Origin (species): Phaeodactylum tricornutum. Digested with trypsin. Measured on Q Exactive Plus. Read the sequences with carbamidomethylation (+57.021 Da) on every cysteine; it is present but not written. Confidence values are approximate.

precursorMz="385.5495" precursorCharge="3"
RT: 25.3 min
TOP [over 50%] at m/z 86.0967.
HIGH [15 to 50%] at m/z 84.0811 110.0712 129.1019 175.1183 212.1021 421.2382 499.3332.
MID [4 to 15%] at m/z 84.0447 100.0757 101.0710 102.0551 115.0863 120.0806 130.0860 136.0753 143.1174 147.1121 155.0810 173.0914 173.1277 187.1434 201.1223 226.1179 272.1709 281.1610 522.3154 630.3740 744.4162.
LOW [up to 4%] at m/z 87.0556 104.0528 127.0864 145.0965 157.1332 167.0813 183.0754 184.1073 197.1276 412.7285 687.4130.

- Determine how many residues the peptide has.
  A total of 10 residues.

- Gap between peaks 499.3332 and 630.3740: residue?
  Gap: 131.0408 | Match: methionine (M) | Residue mass: 131.0405

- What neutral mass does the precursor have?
  Computed: 1153.627 Da. Method: (m/z − 1.00728) × 3.

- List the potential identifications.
  EALPNMPVKR, secure, 99%

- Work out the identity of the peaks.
  * 84.0447 = E-H2O immonium
* 84.0811 = K-NH3 immonium
* 86.0967 = L/I immonium
* 87.0556 = N immonium
* 102.0551 = a1
* 104.0528 = M immonium
* 173.0914 = a2
* 175.1183 = y1
* 183.0754 = b2-H2O
* 184.1073 = internal-PN-CO
* 197.1276 = internal-PV
* 212.1021 = internal-PN
* 281.1610 = y7+++
* 412.7285 = y7-NH3++
* 421.2382 = y7++
* 499.3332 = y4
* 630.3740 = y5
* 744.4162 = y6